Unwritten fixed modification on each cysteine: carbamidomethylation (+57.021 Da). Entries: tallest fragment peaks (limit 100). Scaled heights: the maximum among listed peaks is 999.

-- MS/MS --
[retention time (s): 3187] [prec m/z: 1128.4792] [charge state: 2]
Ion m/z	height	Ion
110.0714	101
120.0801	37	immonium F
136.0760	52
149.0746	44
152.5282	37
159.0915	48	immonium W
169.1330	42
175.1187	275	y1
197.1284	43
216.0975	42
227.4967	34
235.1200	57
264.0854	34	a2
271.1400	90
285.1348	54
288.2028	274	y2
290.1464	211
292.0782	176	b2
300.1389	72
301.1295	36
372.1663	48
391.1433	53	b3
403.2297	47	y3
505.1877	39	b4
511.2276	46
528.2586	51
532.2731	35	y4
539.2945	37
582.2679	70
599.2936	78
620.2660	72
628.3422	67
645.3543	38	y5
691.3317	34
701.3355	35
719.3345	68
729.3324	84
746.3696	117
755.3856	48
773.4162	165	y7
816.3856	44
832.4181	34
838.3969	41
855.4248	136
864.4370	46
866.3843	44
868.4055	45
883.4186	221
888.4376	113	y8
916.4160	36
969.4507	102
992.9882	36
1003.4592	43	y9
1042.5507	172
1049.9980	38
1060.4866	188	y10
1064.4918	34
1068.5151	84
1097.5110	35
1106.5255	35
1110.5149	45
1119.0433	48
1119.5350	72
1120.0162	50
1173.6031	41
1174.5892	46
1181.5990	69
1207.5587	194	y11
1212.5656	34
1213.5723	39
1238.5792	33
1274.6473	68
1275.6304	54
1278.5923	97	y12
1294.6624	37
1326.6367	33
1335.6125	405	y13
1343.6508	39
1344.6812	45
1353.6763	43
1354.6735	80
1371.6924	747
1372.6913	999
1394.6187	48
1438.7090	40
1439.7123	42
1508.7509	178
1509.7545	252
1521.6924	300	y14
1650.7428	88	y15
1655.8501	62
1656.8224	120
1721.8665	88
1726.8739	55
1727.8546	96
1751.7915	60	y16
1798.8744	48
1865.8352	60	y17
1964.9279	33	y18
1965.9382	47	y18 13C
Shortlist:
- MCVNTEWGAFGDDGALEDIR [90%]
Monoisotopic mass: 2254.9623 Da; Cleavages seen: 17 of 19; Order taken from the database: M1-C2, G14-A15

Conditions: Origin (species): Bos taurus. Experimental condition: strain: Holstein; material: rumen epithelium. Cleaved with trypsin. Fragment spectra were generated by HCD and measured on Q Exactive HF.